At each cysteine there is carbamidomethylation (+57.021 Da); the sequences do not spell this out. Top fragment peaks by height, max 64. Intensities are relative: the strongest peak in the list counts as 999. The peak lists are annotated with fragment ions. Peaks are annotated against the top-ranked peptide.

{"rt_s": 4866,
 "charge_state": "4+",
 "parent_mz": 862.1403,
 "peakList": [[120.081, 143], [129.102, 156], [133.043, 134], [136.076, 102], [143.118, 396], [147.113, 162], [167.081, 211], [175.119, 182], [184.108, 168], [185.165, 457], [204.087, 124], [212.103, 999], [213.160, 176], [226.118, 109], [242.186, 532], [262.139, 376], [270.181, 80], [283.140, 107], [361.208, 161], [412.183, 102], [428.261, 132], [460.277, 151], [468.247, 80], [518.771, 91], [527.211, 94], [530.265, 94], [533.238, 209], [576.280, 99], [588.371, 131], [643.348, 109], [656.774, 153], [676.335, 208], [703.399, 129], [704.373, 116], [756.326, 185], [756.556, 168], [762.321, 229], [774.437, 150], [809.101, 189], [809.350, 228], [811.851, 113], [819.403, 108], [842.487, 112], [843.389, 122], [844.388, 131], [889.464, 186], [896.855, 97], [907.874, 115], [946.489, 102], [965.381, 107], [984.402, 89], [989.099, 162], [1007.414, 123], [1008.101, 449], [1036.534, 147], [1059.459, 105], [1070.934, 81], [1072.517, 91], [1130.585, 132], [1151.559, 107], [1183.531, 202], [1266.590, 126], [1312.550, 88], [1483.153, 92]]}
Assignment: no reliable match

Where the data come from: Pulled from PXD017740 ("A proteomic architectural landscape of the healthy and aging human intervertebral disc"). Sample species: Homo sapiens. Experimental condition: material: intervertebral disc; extract: 4M guanidine hydrochloride extract, tryptic peptides; fraction: high pH reversed-phase fraction 2. Proteins were subjected to digestion with trypsin. MS/MS on Orbitrap Fusion Lumos, fragmentation by HCD.